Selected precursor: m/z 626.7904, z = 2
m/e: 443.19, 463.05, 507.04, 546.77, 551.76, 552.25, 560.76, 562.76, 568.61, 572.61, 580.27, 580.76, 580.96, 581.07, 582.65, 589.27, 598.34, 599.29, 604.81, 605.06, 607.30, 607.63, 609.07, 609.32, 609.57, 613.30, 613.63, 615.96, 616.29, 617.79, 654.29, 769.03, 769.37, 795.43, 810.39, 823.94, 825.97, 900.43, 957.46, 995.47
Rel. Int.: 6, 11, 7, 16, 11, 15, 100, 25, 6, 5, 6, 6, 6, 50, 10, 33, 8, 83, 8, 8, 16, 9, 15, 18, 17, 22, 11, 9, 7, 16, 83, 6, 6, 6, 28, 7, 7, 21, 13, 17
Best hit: GAEGQRPGFGYGG (firm, 99%)
Mass error: +2.4 ppm | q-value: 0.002 | From protein: Myelin basic protein (MBP, P02686) | Residues: 251-263
Fragment annotation: 443.19 b_5; 551.76 b_11-H2O 2+; 552.25 b_11-NH3 2+; 560.76 b_11 2+; 562.76 y_11 2+; 580.27 b_12-H2O 2+; 580.76 b_12-NH3 2+; 589.27 b_12 2+; 599.29 b_6; 617.79 prec-H2O 2+; 654.29 y_7; 810.39 y_8; 900.43 b_9; 957.46 b_10; 995.47 y_10

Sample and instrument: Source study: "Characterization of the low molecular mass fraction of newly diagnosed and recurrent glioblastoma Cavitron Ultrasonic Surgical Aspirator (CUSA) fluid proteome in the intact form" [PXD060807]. The biological material was derived from Homo sapiens. Sample details: material: CUSA fluid from tumor core; clinical group: newly diagnosed glioblastoma; extract: <10 kDa filtrate, intact peptides (FASP); pooling: pooled across patients. The peptides under study were measured in the absence of a protease digestion step. Spectra were acquired on LTQ Orbitrap Elite.